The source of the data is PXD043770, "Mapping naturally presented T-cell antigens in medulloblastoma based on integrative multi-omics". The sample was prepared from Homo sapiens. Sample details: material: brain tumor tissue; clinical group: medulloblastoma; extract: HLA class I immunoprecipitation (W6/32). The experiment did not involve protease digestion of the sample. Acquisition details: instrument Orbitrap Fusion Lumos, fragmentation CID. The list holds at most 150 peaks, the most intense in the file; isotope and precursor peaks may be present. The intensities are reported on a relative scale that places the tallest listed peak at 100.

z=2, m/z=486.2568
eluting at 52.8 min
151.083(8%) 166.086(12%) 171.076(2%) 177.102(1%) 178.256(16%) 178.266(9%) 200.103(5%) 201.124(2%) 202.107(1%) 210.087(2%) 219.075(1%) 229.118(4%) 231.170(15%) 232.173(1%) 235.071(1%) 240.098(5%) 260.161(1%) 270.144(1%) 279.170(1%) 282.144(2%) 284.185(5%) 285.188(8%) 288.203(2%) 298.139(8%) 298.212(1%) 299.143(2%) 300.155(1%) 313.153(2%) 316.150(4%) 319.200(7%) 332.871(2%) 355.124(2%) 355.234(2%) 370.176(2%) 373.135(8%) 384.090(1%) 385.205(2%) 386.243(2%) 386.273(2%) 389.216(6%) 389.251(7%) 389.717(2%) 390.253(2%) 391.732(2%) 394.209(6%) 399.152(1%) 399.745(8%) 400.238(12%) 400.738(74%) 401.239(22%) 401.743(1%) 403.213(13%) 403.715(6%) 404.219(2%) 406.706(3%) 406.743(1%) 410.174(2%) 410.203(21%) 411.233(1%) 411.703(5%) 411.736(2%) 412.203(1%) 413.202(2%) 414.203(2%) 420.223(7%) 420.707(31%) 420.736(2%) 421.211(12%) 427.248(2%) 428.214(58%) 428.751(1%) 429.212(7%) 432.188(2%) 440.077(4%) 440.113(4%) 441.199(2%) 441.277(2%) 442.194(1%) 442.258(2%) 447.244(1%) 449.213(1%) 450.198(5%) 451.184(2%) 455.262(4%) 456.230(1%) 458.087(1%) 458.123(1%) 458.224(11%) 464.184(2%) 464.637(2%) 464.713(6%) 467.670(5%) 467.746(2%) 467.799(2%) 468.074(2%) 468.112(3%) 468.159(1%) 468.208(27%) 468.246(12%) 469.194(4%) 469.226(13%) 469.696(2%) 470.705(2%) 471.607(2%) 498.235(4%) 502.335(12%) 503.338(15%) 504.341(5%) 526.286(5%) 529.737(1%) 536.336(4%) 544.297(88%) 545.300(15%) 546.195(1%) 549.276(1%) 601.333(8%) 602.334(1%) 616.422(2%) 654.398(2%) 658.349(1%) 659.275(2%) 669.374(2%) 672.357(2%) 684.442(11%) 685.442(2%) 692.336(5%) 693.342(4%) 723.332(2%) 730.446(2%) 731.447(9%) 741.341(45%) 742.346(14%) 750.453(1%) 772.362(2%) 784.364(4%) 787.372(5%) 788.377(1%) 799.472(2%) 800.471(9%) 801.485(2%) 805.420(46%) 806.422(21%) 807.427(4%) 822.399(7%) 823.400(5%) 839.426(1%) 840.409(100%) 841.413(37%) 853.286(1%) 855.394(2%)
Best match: EVAQPSEVL, almost certain
Mods: none; Bonds covered: 6 of 8; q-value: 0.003
Annotated peaks: a2 201.124; b2 229.118; y2 231.170; y2 isotope 232.173; b3-H2O 282.144; internal SEV-H2O 298.139; internal SEV-H2O isotope 299.143; b3 300.155; internal QPS 313.153; internal SEV 316.150; b4-H2O 410.203; internal PSEV 413.202; b4 428.214; internal QPSE 442.194; y4 447.244; y5-H2O 526.286; y5 544.297; y5 isotope 545.300; y6 672.357; b7-H2O 723.332; b7 741.341; b7 isotope 742.346; b8-H2O 822.399; b8-H2O isotope 823.400; b8 840.409; b8 isotope 841.413